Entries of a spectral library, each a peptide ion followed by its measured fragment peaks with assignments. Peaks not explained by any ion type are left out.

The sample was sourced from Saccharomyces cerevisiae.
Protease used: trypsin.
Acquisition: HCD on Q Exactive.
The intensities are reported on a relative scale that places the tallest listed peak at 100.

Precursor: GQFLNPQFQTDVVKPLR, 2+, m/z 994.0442
186.087 55 b2
333.155 54 b3
385.255 54 y3
513.352 13 y4
714.404 13 y12^2
927.566 16 y8
1202.683 17 y10
1427.801 100 y12
1541.853 16 y13
Confidence: high, 99%

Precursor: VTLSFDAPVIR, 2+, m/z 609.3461
86.097 99 imm(L/I)
120.081 30 imm(F)
173.128 58 a2
175.119 20 y1
183.113 42 b2-H2O
187.144 32 int. TL-CO
197.128 5 int. PV
201.123 59 b2
207.112 5 int. SF-CO
215.139 13 int. TL
235.108 4 int. SF
284.162 5 int. TLS-H2O
296.196 22 b3-H2O
302.171 6 int. TLS
350.133 4 int. SFD
383.230 5 b4-H2O
401.240 4 b4
467.299 12 y4-NH3
484.324 41 y4
550.806 3 y10-H2O^2
555.361 91 y5
670.389 59 y6
817.455 55 y7
886.482 3 y8-H2O
904.488 100 y8
1017.571 51 y9
1118.615 10 y10
Confidence: high, 99%